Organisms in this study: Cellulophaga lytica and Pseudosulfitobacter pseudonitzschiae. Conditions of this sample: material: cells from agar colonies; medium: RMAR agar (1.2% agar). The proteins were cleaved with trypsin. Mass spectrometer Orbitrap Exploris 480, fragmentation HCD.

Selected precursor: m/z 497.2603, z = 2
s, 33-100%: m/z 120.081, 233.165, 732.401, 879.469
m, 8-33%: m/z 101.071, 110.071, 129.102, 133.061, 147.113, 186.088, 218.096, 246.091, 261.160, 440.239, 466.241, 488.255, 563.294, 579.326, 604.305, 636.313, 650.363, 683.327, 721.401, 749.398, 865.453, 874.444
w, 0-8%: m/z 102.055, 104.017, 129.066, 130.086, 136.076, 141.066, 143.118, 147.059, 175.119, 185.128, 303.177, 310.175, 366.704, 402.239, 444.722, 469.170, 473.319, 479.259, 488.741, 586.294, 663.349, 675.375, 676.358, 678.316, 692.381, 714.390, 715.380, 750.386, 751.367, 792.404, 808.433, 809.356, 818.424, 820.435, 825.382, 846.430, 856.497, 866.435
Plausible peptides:
* GAGSAALYGAR (0.99)
PTMs: none
Monoisotopic mass: 992.5039 Da
Error: +2.1 ppm
Intensity explained: 20%
Backbone bonds with an ion: 8 of 10
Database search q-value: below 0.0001
Protein: TonB-dependent receptor plug (Celly_1371, F0RHT4)
Protein's organism: Cellulophaga lytica
Measured neutral mass: 992.506 Da
Order not fixed by the main ion series: G1-A2, G9-A10
Annotation:
a2 101.071
b2 129.066
immonium Y 136.076
y1 175.119
b3 186.088
y3 303.177
y4 466.241
precursor-H2O++ 488.255
precursor-NH3++ 488.741
y5 579.326
y6 650.363
y7 721.401
y8 808.433
y9 865.453
Likely interfering peptide: LFGSDRVAK (2+), giving y1 147.113, b2 261.160, y4 473.319, y6 675.375, y7 732.401, y8 879.469